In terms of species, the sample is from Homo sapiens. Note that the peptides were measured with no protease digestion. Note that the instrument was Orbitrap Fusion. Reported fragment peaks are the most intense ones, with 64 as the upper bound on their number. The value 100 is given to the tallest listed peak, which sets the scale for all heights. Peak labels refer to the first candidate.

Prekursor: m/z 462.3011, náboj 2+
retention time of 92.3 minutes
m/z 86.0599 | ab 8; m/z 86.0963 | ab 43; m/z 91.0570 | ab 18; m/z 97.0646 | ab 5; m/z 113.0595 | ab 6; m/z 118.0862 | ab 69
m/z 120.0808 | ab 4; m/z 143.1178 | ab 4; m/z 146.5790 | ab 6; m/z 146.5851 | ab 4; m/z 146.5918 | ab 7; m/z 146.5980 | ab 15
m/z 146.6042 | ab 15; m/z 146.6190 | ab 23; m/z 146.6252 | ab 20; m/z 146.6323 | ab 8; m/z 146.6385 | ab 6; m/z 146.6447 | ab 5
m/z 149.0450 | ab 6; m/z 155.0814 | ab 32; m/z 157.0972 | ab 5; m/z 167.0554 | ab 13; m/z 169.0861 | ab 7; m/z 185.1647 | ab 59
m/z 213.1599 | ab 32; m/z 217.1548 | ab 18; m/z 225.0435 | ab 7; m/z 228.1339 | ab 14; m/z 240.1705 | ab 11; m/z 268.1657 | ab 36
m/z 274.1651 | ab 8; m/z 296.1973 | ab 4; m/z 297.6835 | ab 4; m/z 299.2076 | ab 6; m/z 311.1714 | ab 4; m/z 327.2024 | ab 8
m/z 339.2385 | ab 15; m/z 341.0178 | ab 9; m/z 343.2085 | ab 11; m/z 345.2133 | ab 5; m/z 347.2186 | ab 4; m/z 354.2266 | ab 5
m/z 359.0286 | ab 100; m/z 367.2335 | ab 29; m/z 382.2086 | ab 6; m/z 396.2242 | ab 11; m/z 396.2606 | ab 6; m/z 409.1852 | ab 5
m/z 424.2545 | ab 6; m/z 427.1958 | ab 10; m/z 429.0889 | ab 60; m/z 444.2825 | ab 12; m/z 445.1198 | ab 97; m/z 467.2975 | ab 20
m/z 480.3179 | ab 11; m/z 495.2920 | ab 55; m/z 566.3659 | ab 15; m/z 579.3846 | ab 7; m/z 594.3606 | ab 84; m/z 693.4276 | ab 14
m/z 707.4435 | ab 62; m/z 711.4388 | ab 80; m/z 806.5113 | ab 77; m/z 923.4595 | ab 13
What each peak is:
y1 +V 118.0862
y2 +V 217.1548
y4 +GA 345.2133
y5 +V 444.2825
y8 +PGI 711.4388
b2 +VI 213.1599
b4 +PG 367.2335
b5 +I 480.3179
b6 +V 579.3846
b8 +GA 707.4435
b9 +V 806.5113
y4-H2O 327.2024
a2 185.1647
a4 339.2385
int(VGA) 228.1339
int(IPG) 268.1657
int(PGIVG) 424.2545
int(PGIVGA) 495.2920
imm(L/I) 86.0963
Candidates:
1. VIPGIVGAVV: 0.99
Elemental formula: C44H78N10O11; Error: +2.7 ppm; Intensity explained: 47%; Bond coverage: 6 of 9; Species: Homo sapiens; Observed mass: 922.588 Da; Residues the ladder does not order: V1-I2, P3-G4, G7-A8